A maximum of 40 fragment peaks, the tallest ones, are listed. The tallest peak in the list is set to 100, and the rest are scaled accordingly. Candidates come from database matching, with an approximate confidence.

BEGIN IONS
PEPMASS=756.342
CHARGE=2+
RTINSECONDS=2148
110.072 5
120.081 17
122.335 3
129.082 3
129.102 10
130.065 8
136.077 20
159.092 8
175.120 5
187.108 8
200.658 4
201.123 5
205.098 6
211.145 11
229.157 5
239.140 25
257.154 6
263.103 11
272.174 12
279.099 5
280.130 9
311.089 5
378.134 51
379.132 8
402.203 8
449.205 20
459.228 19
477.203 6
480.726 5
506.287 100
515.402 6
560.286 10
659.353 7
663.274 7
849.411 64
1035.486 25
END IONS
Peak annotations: 110.07 (H immonium), 120.08 (F immonium), 159.09 (W immonium), 175.12 (y1+), 263.10 (b2+), 272.17 (y2+), 378.13 (b3+), 449.21 (a4+), 477.20 (b4+), 506.29 (y4+), 663.27 (b5+), 849.41 (y7+), 1035.49 (y8+)
Candidate peptides:
  FDDVWPMDPHPR [0.99]
Monoisotopic mass: 1510.6663 Da
Cleavages seen: 7 of 11
Neutral mass: 1510.669 Da
Stretches of unproven order: F1-D2, P6-D8, P9-H10

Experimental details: Cleaved with trypsin. Instrument: Orbitrap Fusion Lumos (fragmentation by HCD).